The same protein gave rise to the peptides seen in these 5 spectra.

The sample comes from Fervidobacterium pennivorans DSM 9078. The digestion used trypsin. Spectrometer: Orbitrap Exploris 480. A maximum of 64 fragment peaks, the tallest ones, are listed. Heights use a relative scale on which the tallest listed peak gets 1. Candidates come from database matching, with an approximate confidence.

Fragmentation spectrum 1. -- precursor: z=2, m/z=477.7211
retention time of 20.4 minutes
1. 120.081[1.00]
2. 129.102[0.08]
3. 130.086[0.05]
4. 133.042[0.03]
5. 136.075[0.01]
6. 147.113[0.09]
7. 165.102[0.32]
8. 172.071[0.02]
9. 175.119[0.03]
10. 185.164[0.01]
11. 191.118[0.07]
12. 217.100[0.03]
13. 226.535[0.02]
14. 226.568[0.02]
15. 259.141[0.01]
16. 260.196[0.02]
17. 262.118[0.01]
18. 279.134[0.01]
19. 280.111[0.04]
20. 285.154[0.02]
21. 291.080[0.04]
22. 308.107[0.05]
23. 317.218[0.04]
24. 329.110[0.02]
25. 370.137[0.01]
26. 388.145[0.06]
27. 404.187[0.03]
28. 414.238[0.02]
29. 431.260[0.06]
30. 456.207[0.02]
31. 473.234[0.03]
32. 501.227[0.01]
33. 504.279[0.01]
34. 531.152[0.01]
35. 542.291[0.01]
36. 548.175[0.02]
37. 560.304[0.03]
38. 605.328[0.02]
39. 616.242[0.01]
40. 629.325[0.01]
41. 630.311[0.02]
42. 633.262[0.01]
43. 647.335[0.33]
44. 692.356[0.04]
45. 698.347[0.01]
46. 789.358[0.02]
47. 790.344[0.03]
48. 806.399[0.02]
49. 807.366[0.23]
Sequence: FC(+57.02)SENGIK
Match probability: 0.99
Peak assignments: 120.081 imm. F, 647.335 y(6), 807.366 y(7), 147.113 y(1), 129.102 y(1)-H2O, 388.145 internal-SENG, 431.260 y(4), 130.086 y(1)-NH3, 308.107 b(2), 317.218 y(3), 280.111 a(2), 790.344 y(7)-NH3, 133.042 imm. C(cam), 560.304 y(5), 404.187 y(7)++, 789.358 y(7)-H2O, 414.238 y(4)-NH3, 630.311 y(6)-NH3, 285.154 internal-NGI, 260.196 y(2), 172.071 internal-NG, 629.325 y(6)-H2O, 542.291 y(5)-H2O
Probable co-eluting peptide: FNSTVTER [z=2] - 175.119 y(1), 262.118 b(2), 504.279 y(4), 605.328 y(5), 692.356 y(6), 806.399 y(7)

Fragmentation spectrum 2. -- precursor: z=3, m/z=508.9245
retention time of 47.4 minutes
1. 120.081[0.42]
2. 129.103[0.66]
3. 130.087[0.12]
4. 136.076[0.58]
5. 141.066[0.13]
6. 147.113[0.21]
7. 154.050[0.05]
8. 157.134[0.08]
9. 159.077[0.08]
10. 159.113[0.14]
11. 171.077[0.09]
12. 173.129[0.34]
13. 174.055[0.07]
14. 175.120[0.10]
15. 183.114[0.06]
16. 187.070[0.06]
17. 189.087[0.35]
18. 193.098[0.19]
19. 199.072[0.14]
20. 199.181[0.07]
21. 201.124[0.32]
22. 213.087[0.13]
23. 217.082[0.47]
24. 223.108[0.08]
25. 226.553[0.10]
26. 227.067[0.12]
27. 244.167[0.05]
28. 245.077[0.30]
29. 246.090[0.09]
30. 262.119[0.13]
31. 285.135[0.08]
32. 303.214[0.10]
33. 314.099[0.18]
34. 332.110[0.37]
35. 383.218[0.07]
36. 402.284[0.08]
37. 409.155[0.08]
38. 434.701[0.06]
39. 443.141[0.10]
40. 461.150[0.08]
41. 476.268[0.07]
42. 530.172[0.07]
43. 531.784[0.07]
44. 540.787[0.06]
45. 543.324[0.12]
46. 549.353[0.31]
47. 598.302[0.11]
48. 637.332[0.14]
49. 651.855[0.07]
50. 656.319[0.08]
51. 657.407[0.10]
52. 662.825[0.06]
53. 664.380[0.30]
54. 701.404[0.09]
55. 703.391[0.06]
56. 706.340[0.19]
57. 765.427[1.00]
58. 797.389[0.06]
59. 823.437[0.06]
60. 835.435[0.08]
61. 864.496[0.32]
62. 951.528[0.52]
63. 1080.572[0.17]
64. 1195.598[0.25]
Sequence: ISEDESVTDFVRK
Match probability: 0.99
Peak assignments: 765.427 y(6), 129.103 y(1)-H2O, 951.528 y(8), 217.082 internal-SE, 120.081 imm. F, 332.110 internal-SED, 189.087 internal-SE-CO, 173.129 a(2), 864.496 y(7), 201.124 b(2), 549.353 y(4), 664.380 y(5), 245.077 internal-ED, 1195.598 y(10), 147.113 y(1), 706.340 y(12)++, 314.099 internal-SED-H2O, 1080.572 y(9), 199.072 internal-SE-H2O, 130.087 y(1)-NH3, 227.067 internal-ED-H2O, 598.302 y(10)++, 303.214 y(2), 402.284 y(3), 461.150 internal-SEDE, 531.784 y(9)-H2O++, 383.218 y(6)++, 476.268 y(8)++, 183.114 b(2)-H2O, 540.787 y(9)++, 662.825 y(11)++

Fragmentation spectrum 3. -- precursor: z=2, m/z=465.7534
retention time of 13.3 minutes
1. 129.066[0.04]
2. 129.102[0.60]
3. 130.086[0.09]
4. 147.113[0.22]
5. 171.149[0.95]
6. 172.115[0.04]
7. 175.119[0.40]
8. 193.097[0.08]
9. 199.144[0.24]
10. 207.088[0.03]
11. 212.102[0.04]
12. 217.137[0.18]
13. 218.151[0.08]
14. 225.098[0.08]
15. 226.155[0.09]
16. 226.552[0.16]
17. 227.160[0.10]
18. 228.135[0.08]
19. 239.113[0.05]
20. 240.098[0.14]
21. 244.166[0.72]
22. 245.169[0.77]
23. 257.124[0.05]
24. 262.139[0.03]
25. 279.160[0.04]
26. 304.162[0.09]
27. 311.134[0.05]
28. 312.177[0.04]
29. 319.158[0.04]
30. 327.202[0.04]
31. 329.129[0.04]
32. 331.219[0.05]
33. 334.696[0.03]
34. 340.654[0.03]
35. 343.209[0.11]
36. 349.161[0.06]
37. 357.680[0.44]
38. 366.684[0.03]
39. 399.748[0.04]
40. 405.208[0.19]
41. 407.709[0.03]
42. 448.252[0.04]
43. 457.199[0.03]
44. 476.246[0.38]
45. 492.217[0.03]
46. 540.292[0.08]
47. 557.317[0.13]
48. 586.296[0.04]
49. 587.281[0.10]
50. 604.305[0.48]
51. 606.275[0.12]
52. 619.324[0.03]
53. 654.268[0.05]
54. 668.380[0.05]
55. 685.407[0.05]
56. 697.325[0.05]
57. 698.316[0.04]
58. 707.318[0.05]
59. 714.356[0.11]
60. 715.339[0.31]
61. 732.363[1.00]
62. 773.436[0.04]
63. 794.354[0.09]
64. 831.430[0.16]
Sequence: VVQQATER
Match probability: 0.99
Peak assignments: 732.363 y(6), 171.149 a(2), 604.305 y(5), 357.680 y(6)-H2O++, 175.119 y(1), 476.246 y(4), 715.339 y(6)-NH3, 199.144 b(2), 405.208 y(3), 831.430 y(7), 714.356 y(6)-H2O, 587.281 y(5)-NH3, 304.162 y(2), 228.135 internal-VQ, 257.124 internal-QQ, 327.202 b(3), 586.296 y(5)-H2O, 407.709 y(7)-NH3++, 366.684 y(6)++

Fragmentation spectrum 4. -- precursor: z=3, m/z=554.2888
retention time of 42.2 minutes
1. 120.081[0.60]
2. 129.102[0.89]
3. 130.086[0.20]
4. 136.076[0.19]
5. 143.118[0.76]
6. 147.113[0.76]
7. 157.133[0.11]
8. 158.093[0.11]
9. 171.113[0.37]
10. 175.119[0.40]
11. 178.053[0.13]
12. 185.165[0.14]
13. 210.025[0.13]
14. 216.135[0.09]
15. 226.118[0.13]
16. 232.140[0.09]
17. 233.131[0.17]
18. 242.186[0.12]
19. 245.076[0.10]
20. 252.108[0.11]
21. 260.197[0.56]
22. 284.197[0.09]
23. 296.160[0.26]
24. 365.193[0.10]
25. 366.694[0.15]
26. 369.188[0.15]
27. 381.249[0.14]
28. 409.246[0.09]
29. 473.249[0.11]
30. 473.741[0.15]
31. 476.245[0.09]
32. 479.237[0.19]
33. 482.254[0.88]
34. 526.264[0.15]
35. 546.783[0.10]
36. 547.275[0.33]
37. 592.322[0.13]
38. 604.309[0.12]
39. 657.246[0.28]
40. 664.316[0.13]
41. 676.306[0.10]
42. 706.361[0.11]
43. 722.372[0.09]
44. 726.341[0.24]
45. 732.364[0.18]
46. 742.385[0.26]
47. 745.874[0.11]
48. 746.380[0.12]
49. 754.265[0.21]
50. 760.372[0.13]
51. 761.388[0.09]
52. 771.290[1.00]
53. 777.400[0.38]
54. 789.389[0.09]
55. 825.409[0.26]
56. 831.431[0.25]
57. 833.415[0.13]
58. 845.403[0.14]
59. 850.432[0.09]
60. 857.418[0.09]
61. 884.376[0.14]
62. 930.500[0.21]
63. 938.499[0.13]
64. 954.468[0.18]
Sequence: GLDETSKVVQQATER
Match probability: 0.99
Peak assignments: 143.118 a(2), 175.119 y(1), 171.113 b(2), 831.431 y(7), 930.500 y(8), 732.364 y(6), 746.380 y(13)++ isotope, 604.309 y(5), 745.874 y(13)++, 158.093 y(1)-NH3, 476.245 y(4)

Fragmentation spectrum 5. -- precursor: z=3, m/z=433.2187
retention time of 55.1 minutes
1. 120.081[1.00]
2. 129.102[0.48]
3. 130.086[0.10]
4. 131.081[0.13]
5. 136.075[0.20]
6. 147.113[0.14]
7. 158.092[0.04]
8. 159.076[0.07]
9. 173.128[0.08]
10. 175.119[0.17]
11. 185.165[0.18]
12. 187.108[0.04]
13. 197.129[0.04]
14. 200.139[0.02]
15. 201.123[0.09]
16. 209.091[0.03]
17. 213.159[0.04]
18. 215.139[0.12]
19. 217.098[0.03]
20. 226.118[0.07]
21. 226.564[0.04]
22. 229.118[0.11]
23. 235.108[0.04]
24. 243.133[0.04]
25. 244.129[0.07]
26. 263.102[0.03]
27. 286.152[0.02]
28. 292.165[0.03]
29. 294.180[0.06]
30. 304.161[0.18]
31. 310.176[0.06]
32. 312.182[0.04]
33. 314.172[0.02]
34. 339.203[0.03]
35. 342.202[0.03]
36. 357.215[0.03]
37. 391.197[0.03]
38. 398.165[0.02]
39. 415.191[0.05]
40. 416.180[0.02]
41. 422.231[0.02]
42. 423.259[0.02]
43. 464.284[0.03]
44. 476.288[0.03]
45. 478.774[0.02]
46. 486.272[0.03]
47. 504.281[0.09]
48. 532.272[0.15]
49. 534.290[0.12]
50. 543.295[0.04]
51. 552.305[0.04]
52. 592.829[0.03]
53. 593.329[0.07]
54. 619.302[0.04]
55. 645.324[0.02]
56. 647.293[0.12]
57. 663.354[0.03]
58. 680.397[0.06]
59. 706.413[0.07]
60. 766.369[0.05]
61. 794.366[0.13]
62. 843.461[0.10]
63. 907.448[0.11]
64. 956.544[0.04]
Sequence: FDKLFDVEER
Match probability: 0.99
Peak assignments: 120.081 imm. F, 304.161 y(2), 175.119 y(1), 532.272 y(4), 794.366 y(6), 647.293 y(5), 907.448 y(7), 229.118 internal-VE, 201.123 internal-VE-CO, 504.281 b(4), 244.129 b(4)-NH3++, 415.191 y(3)-H2O, 766.369 b(6), 158.092 y(1)-NH3, 235.108 a(2), 357.215 internal-DKL, 476.288 a(4), 486.272 b(4)-H2O, 263.102 b(2), 391.197 b(3), 286.152 y(2)-H2O, 416.180 y(3)-NH3
Probable co-eluting peptide: LVEIYKEIYK [z=3] - 147.113 y(1), 213.159 b(2), 310.176 y(2), 342.202 b(3), 423.259 y(3), 552.305 y(4), 680.397 y(5), 843.461 y(6), 956.544 y(7)

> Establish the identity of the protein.
CRISPR-associated protein, Csx2 family (Ferpe_1541, H9UDL5).

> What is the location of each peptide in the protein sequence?
FCSENGIK (68-75), ISEDESVTDFVRK (81-93), FDKLFDVEER (324-333), GLDETSKVVQQATER (453-467), VVQQATER (460-467).

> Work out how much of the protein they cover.
The peptides include 46 of the 531 residues of the protein (9%).